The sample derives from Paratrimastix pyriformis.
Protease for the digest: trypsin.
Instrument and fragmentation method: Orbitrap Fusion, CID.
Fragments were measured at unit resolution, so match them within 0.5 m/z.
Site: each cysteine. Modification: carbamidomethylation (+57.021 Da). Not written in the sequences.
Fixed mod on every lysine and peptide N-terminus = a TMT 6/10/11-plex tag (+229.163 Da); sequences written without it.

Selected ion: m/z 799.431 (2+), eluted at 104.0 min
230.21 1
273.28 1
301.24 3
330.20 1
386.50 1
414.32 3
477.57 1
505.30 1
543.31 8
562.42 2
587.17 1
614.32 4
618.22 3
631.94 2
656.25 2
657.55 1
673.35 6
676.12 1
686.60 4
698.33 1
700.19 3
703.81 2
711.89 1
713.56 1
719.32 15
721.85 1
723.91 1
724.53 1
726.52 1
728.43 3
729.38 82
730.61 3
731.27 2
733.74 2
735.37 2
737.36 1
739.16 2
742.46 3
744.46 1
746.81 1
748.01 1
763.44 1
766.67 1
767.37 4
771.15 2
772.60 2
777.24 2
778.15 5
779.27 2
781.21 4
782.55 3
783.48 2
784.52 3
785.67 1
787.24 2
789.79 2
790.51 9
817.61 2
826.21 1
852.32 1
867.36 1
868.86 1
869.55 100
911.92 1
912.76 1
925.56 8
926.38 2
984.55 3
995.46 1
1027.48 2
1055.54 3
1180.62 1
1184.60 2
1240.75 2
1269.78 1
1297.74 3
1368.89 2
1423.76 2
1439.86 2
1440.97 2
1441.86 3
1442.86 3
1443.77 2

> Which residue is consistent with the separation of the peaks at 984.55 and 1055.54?
Taking the difference yields 70.99, in agreement with alanine (A), residue mass 71.04.

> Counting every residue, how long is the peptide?
It contains 13 residues.

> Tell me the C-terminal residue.
It is arginine (R).

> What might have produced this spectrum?
  ALEADPVPSAWGR - 99%

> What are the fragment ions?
{"301.24": "b1", "414.32": "b2", "543.31": "b3", "614.32": "b4", "673.35": "y6", "729.38": "b5", "790.51": "p-H2O++", "869.55": "y8", "925.56": "b7", "926.38": "b7 isotope", "984.55": "y9", "1055.54": "y10", "1184.60": "y11", "1297.74": "y12", "1423.76": "b12"}

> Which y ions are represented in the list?
y6, y8, y9, y10, y11 and y12.